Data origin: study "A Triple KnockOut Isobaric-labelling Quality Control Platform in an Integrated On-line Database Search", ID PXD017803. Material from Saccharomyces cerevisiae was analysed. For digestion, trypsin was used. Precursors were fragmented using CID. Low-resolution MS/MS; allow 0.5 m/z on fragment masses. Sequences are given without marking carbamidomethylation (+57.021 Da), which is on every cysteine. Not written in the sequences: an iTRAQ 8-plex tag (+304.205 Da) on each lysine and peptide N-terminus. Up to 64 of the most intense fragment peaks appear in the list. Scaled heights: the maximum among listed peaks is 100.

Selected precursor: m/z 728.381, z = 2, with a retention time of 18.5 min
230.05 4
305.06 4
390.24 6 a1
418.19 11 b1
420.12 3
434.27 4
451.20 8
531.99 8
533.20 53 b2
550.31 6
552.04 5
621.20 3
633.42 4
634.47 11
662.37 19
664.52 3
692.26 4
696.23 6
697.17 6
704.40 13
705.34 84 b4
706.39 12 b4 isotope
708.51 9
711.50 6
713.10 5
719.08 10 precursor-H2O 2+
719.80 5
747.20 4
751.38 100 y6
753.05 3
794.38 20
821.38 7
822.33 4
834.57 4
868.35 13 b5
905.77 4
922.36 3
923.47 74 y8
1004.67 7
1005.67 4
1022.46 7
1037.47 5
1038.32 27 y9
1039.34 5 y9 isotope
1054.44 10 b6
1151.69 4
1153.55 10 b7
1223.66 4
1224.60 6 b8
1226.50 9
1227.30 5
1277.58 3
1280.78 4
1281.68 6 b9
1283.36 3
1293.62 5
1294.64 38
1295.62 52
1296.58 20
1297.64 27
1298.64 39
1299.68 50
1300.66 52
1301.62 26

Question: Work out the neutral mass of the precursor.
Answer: 1454.747 Da [(m/z − 1.00728) × 2].

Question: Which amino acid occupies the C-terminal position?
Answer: Arginine, R.

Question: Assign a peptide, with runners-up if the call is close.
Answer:
1) IDGDYWVAGR, very high

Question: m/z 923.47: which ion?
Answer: The ion at m/z 923.47 is y8, corresponding to the last 8 residues (GDYWVAGR), charge 1+.

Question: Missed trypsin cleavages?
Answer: Missed cleavages: none.